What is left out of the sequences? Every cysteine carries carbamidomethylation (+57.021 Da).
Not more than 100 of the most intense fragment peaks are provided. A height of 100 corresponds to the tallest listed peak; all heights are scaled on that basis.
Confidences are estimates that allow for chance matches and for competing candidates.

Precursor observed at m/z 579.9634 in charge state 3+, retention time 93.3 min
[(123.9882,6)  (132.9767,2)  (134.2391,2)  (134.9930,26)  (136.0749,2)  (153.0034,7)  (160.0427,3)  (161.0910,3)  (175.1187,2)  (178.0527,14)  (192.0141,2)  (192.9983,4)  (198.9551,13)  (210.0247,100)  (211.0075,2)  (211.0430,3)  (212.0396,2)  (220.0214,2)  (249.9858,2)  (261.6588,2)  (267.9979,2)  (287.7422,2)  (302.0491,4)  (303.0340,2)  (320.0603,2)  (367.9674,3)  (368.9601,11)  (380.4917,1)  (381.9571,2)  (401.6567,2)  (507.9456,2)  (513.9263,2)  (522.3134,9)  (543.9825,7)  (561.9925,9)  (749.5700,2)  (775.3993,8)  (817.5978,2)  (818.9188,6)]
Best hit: TSTMERYYALPHLR (prob. 90%)
Modifications: none; Formula: C77H120N22O22S; Error: +0.9 ppm; Share of listed intensity explained: 12%; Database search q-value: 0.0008; Precursor neutral mass: 1736.868 Da; Residues whose order the peaks leave open: T3-L10, P11-L13
Ions assigned:
* 136.07 = imm(Y)
* 161.09 = a(2)
* 175.12 = y(1)
* 261.66 = y(4)^2
* 522.31 = y(4)
* 775.40 = y(12)^2
* 818.92 = y(13)^2

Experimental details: Organisms in this study: Leishmania tarentolae and Trypanosoma cruzi cruzi. Protease for the digest: trypsin. MS used: Q Exactive.